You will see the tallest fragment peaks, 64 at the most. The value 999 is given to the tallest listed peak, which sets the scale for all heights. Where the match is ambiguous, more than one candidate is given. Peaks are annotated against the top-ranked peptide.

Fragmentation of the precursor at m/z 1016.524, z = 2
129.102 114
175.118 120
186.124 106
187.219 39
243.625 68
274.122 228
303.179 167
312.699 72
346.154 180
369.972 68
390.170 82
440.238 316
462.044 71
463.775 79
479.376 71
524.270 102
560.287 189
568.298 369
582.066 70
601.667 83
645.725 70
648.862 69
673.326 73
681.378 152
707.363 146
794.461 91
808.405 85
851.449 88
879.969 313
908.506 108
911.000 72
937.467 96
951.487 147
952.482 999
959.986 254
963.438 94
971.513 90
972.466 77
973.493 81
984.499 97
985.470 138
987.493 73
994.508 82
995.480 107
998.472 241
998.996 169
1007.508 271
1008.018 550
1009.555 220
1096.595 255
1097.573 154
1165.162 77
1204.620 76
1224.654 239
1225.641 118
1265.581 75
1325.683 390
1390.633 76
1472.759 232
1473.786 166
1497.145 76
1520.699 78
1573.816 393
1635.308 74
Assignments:
* 175.118 = y1
* 186.124 = internal GK
* 274.122 = b2
* 303.179 = y2
* 346.154 = internal C(cam)GK
* 440.238 = y3
* 560.287 = b5
* 568.298 = y4
* 681.378 = y5
* 707.363 = b6
* 794.461 = y6
* 808.405 = b7
* 851.449 = y14^2
* 879.969 = y15^2
* 908.506 = y7
* 959.986 = y16^2
* 1007.508 = precursor-H2O^2
* 1008.018 = precursor-NH3^2
* 1009.555 = y8
* 1096.595 = y9
* 1224.654 = y10
* 1325.683 = y11
* 1472.759 = y12
* 1573.816 = y13
Matches: {"IC(cam)GKTFTQSTNLIQHQR": 0.99}
PTMs: carbamidomethylation on C2; Elemental formula: C86H142N28O27S; Backbone bonds with an ion: 16 of 16

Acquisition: The sample: run type: standard. Fragmentation type: HCD. The sample consists of synthetic peptides.